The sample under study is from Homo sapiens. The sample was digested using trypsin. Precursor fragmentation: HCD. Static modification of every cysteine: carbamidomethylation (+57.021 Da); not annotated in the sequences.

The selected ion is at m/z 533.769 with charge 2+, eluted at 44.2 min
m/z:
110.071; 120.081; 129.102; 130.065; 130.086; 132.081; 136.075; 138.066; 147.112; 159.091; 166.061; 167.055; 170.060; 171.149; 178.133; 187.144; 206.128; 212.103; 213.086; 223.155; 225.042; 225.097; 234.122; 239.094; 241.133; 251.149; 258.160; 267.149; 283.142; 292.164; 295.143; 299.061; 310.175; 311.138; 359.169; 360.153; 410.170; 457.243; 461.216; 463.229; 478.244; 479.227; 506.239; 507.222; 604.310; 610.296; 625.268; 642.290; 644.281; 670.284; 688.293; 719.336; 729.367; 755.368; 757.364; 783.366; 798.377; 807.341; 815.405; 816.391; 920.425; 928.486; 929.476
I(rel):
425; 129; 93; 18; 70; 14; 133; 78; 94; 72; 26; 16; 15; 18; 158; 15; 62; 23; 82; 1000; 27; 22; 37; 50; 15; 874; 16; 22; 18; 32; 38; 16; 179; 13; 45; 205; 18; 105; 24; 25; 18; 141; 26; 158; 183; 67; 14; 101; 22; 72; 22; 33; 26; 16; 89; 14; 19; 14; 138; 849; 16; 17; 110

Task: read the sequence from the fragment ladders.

Taking the precursor at m/z 533.769 with its charge of 2+, we get a neutral mass of 1065.523 Da.

For the y series, read from the C-terminus and start from water plus a proton (19.018):
y1 147.112: +128.094 = K
y2 310.175: +163.063 = Y
y3 457.243: +147.068 = F
y4 604.310: +147.067 = F
y5 719.336: +115.026 = possibly D
y6 816.391: +97.055 = P
y7 929.476: +113.085 = L/I
Going from the last y ion to the whole peptide (MH+): 137.05 = H

The b ladder begins at 1.007 (a proton) and is read from the N-terminus:
b2 251.149: +250.142 = perhaps H + L/I (order unknown)
b4 463.229: +212.080 = perhaps D + P (order unknown)
b5 610.296: +147.067 = F
b6 757.364: +147.068 = F
b7 920.425: +163.061 = Y
Beyond the last b ion, up to the whole peptide (MH+, less water): 128.10 = K

Putting the steps together: HLP(115.026 Da)FFYK. This is not a full sequence. Leu and Ile weigh the same, so both are written L.

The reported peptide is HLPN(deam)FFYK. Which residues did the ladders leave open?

115.026: N(deam), 115.027 by calculation
Whole peptide: calculated 1065.528 Da, measured 1065.523.

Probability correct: 99%
Fragment matches: imm(H) = 110.071, imm(F) = 120.081, y1-H2O = 129.102, y1-NH3 = 130.086, imm(Y) = 136.075, y1 = 147.112, int. PN(deam) = 213.086, a2 = 223.155, b2 = 251.149, int. FF-CO = 267.149, int. FY-CO = 283.142, y2-H2O = 292.164, int. FF = 295.143, y2 = 310.175, int. FY = 311.138, int. PN(deam)F = 360.153, int. N(deam)FF = 410.170, y3 = 457.243, b4 = 463.229, int. PN(deam)FF = 507.222, y4 = 604.310, b5 = 610.296, int. PN(deam)FFY = 670.284, y5 = 719.336, a6 = 729.367, b6 = 757.364, y6 = 816.391, b7 = 920.425, y7 = 929.476